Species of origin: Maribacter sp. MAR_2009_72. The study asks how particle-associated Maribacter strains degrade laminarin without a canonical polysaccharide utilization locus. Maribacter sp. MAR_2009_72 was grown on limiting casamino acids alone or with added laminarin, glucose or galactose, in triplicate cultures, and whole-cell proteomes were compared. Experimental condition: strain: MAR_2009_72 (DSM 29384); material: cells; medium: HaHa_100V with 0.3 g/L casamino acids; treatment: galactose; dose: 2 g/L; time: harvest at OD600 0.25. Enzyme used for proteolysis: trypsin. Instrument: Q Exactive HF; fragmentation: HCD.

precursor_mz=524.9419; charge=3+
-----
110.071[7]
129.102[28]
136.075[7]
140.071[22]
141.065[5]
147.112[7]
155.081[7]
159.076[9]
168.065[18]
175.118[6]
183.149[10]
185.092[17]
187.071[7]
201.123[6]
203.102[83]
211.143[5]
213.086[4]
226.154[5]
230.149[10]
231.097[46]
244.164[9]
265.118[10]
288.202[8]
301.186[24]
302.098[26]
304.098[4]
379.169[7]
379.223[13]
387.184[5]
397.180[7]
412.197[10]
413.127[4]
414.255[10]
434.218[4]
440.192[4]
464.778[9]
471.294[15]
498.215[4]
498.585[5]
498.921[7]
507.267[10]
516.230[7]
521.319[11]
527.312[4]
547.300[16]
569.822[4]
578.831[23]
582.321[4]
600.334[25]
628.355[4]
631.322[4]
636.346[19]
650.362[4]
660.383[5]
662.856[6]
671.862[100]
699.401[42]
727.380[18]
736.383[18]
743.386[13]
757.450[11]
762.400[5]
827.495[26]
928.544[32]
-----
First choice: TEADDLTKVEGIGPK
Estimated probability: 99%
Formula: C67H113N17O26 | Intensity explained: 69% | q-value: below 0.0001 | Precursor neutral mass: 1571.804 Da | Order taken from the database: G11-I12
Annotation: 129.102 y1-H2O | 147.112 y1 | 155.081 internal-GP | 159.076 internal-AD-CO | 187.071 internal-AD | 203.102 a2 | 213.086 b2-H2O | 226.154 y2-H2O | 230.149 internal-TK | 231.097 b2 | 244.164 y2 | 301.186 y3 | 302.098 internal-ADD | 414.255 y8 2+ | 464.778 y9 2+ | 471.294 y5 | 521.319 y10 2+ | 569.822 y11-H2O 2+ | 578.831 y11 2+ | 582.321 y6-H2O | 600.334 y6 | 636.346 y12 2+ | 662.856 y13-H2O 2+ | 671.862 y13 2+ | 699.401 y7 | 727.380 y14-H2O 2+ | 736.383 y14 2+ | 827.495 y8 | 928.544 y9